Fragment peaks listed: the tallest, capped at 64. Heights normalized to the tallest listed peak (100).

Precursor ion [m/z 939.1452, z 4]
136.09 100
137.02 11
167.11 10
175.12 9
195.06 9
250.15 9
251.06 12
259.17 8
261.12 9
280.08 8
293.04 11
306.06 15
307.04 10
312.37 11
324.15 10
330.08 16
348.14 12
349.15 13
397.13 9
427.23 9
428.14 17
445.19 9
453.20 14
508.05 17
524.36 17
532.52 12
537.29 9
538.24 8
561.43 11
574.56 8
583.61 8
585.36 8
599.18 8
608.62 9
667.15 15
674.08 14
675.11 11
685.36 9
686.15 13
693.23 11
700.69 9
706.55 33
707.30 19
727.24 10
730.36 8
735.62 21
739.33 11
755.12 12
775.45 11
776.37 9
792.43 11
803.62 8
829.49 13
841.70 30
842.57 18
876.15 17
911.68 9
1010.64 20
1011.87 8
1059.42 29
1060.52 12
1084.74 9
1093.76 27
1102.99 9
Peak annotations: no assignments
Proposed peptide: unassigned
Neutral mass: 3752.552 Da

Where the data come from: Sample from Mus musculus. Data were collected on Orbitrap Fusion Lumos. MS2 resolution: low (0.5 m/z tolerance).